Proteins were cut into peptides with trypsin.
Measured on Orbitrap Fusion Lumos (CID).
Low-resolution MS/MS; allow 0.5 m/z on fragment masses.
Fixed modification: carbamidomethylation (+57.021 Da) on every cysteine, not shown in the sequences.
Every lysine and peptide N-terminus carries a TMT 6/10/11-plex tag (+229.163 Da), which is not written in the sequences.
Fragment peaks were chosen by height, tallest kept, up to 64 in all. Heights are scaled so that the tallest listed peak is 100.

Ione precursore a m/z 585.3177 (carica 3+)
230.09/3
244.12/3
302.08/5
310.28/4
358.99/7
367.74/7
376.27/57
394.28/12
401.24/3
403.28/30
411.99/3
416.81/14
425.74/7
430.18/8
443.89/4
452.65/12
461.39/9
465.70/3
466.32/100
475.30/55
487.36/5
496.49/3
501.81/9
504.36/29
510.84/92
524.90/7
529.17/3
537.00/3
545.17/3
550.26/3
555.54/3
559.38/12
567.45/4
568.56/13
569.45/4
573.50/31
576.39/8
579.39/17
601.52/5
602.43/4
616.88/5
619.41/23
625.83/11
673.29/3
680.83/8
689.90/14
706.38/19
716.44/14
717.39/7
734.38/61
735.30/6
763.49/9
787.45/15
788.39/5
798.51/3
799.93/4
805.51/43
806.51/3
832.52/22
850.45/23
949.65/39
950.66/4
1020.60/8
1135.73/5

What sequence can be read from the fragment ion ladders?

The neutral mass calculated from the precursor m/z 585.3177 and charge 3+ is 1752.931 Da.

y-ion ladder, read starting at the C-terminus, from H2O plus a proton (19.018):
y1 376.27: +357.25 = K(+229.16)
y2 504.36: +128.09 = Q
y3 619.41: +115.05 = D
y4 734.38: +114.97 = D
y5 805.51: +71.13 = A
The gap from the last y ion to the whole peptide (MH+) is 948.43, which corresponds to a gap (residues unknown)

b series from the N-terminal end, starting value H+ (1.007):
b(n) 559.38: +558.37 = a gap (residues unknown)
b(n) 706.38: +147.00 = F
b(n) 763.49: +57.11 = G
b(n) 850.45: +86.96 = S
b(n) 949.65: +99.20 = V
b(n) 1020.60: +70.95 = A
b(n) 1135.73: +115.13 = D
Subtract the last b ion from the whole peptide (MH+, less water): 600.20 = a gap (residues unknown)

Reading, N- to C-terminus: <558.37>FGSVADDQK (unresolved stretches are given as masses).

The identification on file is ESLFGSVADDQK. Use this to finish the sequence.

The gap of 558.37 is (tmt)-ESL, calculated 558.322.
Its calculated mass is 1752.930 Da, and the precursor gives 1752.931.

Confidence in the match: 0.99
Annotated peaks: 310.28 (y3(2+)); 367.74 (y4(2+)); 376.27 (y1); 403.28 (y5(2+)); 416.81 (b6-18(2+)); 425.74 (b6(2+)); 452.65 (y6(2+)); 466.32 (b7-18(2+)); 475.30 (b7(2+)); 496.49 (y7(2+)); 501.81 (b8-18(2+)); 504.36 (y2); 510.84 (b8(2+)); 524.90 (y8(2+)); 559.38 (b3); 568.56 (b9(2+)); 579.39 (parent-18(3+)); 616.88 (b10-18(2+)); 619.41 (y3); 625.83 (b10(2+)); 680.83 (b11-18(2+)); 706.38 (b4); 716.44 (y4-18); 734.38 (y4); 735.30 (y4 iso1); 763.49 (b5); 787.45 (y5-18); 805.51 (y5); 806.51 (y5 iso1); 832.52 (b6-18); 850.45 (b6); 949.65 (b7); 950.66 (b7 iso1); 1020.60 (b8); 1135.73 (b9)